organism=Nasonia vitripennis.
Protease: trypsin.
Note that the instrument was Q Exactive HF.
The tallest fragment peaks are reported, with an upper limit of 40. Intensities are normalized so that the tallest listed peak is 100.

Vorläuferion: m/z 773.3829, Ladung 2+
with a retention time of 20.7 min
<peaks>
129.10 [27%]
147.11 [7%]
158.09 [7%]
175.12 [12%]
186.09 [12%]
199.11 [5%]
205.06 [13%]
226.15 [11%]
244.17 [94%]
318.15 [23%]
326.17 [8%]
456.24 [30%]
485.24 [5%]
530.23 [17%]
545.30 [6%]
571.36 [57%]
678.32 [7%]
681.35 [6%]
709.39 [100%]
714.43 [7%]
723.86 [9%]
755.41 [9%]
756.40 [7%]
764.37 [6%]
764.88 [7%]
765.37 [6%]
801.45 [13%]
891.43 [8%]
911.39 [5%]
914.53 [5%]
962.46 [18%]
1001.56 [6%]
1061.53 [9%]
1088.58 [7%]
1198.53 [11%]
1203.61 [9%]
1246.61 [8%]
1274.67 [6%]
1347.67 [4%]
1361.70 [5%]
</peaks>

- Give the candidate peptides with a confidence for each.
  TPTGQVANVNNSTSR
Posterior probability: 99%

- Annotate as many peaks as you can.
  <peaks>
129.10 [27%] unknown
147.11 [7%] unknown
158.09 [7%] y1-NH3
175.12 [12%] y1
186.09 [12%] unknown
199.11 [5%] b2
205.06 [13%] unknown
226.15 [11%] unknown
244.17 [94%] unknown
318.15 [23%] unknown
326.17 [8%] unknown
456.24 [30%] unknown
485.24 [5%] b5
530.23 [17%] unknown
545.30 [6%] unknown
571.36 [57%] unknown
678.32 [7%] y6
681.35 [6%] unknown
709.39 [100%] unknown
714.43 [7%] unknown
723.86 [9%] unknown
755.41 [9%] unknown
756.40 [7%] unknown
764.37 [6%] unknown
764.88 [7%] unknown
765.37 [6%] unknown
801.45 [13%] unknown
891.43 [8%] y8
911.39 [5%] unknown
914.53 [5%] unknown
962.46 [18%] y9
1001.56 [6%] unknown
1061.53 [9%] y10
1088.58 [7%] unknown
1198.53 [11%] unknown
1203.61 [9%] unknown
1246.61 [8%] y12
1274.67 [6%] unknown
1347.67 [4%] y13
1361.70 [5%] unknown
</peaks>

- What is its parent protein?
  C-myc promoter-binding protein (A0A7M7QRB2), residues 140 to 154; it is shared, with other genes numbering 2.

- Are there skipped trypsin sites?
  No missed cleavages.

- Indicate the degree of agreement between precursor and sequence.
  -2.0 ppm, based on a calculated m/z of 773.3844.